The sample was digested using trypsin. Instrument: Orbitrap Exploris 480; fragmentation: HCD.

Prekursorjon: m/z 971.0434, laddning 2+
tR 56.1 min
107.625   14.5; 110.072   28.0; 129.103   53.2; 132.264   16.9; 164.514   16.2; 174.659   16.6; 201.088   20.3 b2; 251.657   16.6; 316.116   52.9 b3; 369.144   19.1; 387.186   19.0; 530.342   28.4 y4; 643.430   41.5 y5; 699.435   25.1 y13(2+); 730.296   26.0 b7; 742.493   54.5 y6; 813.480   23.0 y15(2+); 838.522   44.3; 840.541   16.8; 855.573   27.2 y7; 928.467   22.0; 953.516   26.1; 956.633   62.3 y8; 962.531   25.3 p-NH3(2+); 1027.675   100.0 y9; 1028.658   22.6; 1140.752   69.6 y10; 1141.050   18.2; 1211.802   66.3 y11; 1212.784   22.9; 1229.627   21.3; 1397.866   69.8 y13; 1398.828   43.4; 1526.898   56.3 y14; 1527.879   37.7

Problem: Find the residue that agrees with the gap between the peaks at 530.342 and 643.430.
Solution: The residue matching the gap of 113.088 is leucine or isoleucine (L/I), residue mass 113.084.

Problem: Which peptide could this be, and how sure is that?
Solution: {"AEDVEGEALATLVLNKLR": "confident"}

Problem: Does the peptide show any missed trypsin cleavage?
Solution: 1, located after K16.

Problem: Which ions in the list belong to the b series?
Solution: b2, b3 and b7.